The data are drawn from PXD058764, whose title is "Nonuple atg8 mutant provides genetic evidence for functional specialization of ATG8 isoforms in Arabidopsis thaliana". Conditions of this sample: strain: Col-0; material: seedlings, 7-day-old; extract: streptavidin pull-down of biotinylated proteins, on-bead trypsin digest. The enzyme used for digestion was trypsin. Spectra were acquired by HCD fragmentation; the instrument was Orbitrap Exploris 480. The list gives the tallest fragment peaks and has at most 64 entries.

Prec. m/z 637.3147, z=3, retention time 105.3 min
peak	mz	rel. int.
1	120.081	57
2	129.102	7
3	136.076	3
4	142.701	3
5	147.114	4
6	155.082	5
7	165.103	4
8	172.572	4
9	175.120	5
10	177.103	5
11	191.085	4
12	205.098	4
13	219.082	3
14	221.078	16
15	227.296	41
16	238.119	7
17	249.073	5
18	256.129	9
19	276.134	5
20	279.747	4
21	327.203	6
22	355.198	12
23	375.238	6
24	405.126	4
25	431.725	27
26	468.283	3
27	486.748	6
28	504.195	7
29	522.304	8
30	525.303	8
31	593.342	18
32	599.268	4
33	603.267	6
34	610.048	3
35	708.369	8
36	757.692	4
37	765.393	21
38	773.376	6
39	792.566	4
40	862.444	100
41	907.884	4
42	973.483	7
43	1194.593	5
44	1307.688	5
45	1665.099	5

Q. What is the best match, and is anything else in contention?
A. VC(mmts)PSAVLGFQPGDAFTVR
Chance of being right: 0.99

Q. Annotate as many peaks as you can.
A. [(120.081, "imm. F"), (155.082, "internal PG"), (175.120, "y1"), (177.103, "internal GF-CO"), (205.098, "internal GF"), (221.078, "a2"), (238.119, "internal PSA-H2O"), (249.073, "b2"), (256.129, "internal PSA"), (276.134, "internal FQ"), (355.198, "internal PSAV"), (375.238, "y3"), (405.126, "internal C(mmts)PSA"), (431.725, "y8++"), (468.283, "internal PSAVL"), (486.748, "y9-H2O++"), (504.195, "b5"), (522.304, "y4"), (525.303, "internal PSAVLG"), (593.342, "y5"), (603.267, "b6"), (708.369, "y6"), (765.393, "y7"), (773.376, "b8"), (862.444, "y8"), (973.483, "y9-NH3"), (1194.593, "y11"), (1307.688, "y12")]

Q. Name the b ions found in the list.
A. b2, b5, b6 and b8.

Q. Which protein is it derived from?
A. Beta carbonic anhydrase 5, chloroplastic (BCA5, Q94CE3), residues 125 to 142; number of other genes with the same peptide: 1.

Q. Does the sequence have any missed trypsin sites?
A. No site was missed.